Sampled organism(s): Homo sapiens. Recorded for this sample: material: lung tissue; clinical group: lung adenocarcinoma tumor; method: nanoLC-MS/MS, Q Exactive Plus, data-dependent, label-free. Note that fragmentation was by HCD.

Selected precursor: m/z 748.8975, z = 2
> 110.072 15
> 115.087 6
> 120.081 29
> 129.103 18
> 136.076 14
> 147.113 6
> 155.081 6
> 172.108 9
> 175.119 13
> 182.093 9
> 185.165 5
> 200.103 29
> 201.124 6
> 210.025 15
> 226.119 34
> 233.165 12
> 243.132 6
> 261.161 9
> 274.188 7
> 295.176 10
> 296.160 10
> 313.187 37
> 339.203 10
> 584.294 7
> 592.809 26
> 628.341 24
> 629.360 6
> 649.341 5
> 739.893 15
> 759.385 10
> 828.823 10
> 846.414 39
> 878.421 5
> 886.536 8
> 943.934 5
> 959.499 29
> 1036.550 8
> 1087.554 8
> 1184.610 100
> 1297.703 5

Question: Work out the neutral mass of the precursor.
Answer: With 1.00728 as the proton mass, (m/z − 1.00728) × 2 = 1495.780 Da.

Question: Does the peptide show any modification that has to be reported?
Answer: No reportable modification.

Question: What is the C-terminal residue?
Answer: R, that is, arginine.

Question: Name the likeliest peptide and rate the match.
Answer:
* QALPQISMPQEVR | firm

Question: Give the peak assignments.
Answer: {"1184.61": "y10", "846.41": "y7", "313.19": "b3", "226.12": "int. PQ", "200.10": "b2", "959.50": "y8", "592.81": "y10^2+", "628.34": "y5", "739.89": "prec-H2O^2+", "175.12": "y1", "295.18": "b3-H2O", "759.39": "y6", "296.16": "b3-NH3", "339.20": "int. LPQ", "182.09": "b2-H2O", "172.11": "a2", "1087.55": "y9", "274.19": "y2", "584.29": "y10-NH3^2+", "201.12": "int. IS", "1297.70": "y11"}

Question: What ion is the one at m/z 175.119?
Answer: The m/z 175.119 peak is y1, meaning the last residue (R), charge 1+.

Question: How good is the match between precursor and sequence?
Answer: The m/z should be 748.8981 in theory, so the error is -0.8 ppm.